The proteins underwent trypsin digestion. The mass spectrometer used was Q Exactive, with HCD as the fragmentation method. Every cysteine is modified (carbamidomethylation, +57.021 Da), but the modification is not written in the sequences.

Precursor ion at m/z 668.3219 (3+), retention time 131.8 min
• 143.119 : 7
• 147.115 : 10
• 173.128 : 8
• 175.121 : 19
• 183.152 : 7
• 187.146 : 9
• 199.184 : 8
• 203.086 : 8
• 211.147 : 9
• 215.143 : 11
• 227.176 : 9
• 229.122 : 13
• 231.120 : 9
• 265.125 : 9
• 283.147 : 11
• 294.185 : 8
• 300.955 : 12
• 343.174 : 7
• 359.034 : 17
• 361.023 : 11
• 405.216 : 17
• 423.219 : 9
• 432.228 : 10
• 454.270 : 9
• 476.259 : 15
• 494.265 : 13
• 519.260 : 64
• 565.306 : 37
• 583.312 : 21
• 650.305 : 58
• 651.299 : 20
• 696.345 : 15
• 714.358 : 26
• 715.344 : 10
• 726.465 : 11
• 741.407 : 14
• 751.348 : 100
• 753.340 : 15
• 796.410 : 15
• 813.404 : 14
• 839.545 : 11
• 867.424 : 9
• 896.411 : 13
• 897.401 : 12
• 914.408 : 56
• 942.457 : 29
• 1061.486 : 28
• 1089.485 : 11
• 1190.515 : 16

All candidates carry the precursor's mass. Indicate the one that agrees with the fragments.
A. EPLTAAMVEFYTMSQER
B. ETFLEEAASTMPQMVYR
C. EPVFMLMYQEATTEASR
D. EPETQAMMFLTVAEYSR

A = EPLTAAMVEFYTMSQER. For the b and y ions, the match counts are 12 for A, 2 for B, 1 for C and 1 for D.

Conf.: very strong, 99%
Fragment assignments:
751.348 y6
519.260 y4
650.305 y5
914.408 y7
565.306 b6-H2O
942.457 b9
1061.486 y8
714.358 b7
583.312 b6
175.121 y1
1190.515 y9
696.345 b7-H2O
813.404 b8
229.122 internal VE
896.411 y7-H2O
494.265 b5-H2O
897.401 y7-NH3
215.143 internal LT
432.228 y3
211.147 internal PL
187.146 internal LT-CO
454.270 internal PLTAA
423.219 b4-H2O
231.120 internal MV
203.086 internal AM
183.152 internal PL-CO